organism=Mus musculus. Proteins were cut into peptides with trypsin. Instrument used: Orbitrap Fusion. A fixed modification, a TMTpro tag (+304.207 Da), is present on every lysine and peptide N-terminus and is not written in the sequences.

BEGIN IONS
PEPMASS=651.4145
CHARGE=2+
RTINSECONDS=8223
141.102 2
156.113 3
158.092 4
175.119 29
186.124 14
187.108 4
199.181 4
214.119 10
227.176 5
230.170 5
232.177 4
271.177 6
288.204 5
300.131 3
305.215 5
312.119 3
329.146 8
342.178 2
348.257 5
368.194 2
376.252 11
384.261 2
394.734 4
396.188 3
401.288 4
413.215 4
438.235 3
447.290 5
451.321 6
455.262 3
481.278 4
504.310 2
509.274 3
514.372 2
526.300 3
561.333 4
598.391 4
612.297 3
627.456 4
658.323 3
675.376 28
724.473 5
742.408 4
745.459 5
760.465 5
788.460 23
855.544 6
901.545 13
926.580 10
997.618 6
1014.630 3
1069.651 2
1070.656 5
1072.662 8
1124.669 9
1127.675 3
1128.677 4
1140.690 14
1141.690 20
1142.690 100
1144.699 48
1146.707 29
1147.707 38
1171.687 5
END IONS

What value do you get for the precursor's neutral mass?
(m/z − 1.00728) × 2 = 1300.814 Da.

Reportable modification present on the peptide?
No modification to report.

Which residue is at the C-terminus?
Residue: arginine (R).

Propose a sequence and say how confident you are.
* AAGGNLLILR [0.99]

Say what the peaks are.
y1-NH3 158.09, y1 175.12, y2-NH3 271.18, y2 288.20, internal AGGN 300.13, cleaved tag 305.22, internal GGNL 342.18, a1 348.26, b1 376.25, y3-NH3 384.26, y3 401.29, b2 447.29, b3 504.31, y4 514.37, b4 561.33, y5 627.46, b5 675.38, y6-NH3 724.47, a6 760.47, b6 788.46, y8 855.54, b7 901.55, y9 926.58, b8 1014.63

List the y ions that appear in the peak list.
y1, y2, y3, y4, y5, y8 and y9.

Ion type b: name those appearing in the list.
b1, b2, b3, b4, b5, b6, b7 and b8.